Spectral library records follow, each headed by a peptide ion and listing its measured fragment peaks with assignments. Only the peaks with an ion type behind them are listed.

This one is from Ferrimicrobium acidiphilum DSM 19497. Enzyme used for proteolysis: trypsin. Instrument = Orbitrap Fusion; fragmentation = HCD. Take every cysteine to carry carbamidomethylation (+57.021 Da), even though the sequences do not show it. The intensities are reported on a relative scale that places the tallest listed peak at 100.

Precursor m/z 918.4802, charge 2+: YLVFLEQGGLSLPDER
175.119 [7] = y1
249.160 [23] = a2
277.155 [57] = b2
304.162 [36] = y2
360.230 [9] = int. LVF
376.224 [30] = b3
495.301 [9] = a4
516.243 [93] = y4
523.294 [18] = b4
629.328 [19] = y5
636.377 [13] = b5
716.360 [44] = y6
765.418 [8] = b6
829.445 [19] = y7
886.469 [32] = y8
943.486 [99] = y9
1007.518 [7] = b9
1054.519 [13] = y10-NH3
1071.545 [59] = y10
1120.610 [8] = b10
1182.585 [12] = y11-H2O
1183.567 [11] = y11-NH3
1200.589 [100] = y11
1302.710 [7] = b12-H2O
1313.672 [51] = y12
1460.742 [61] = y13
1559.803 [14] = y14
1560.815 [17] = y14 isotope
Match probability: 0.99

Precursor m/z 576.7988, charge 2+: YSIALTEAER
136.075 [41] = immonium Y
175.118 [8] = y1
185.128 [7] = int. IA
223.108 [15] = a2
233.093 [5] = b2-H2O
251.103 [21] = b2
346.176 [24] = b3-H2O
364.186 [11] = b3
375.200 [8] = y3
417.214 [6] = b4-H2O
435.224 [10] = b4
451.753 [6] = y8²⁺
504.242 [13] = y4
605.290 [53] = y5
718.375 [60] = y6
789.411 [100] = y7
902.495 [38] = y8
989.525 [25] = y9
Match probability: 0.99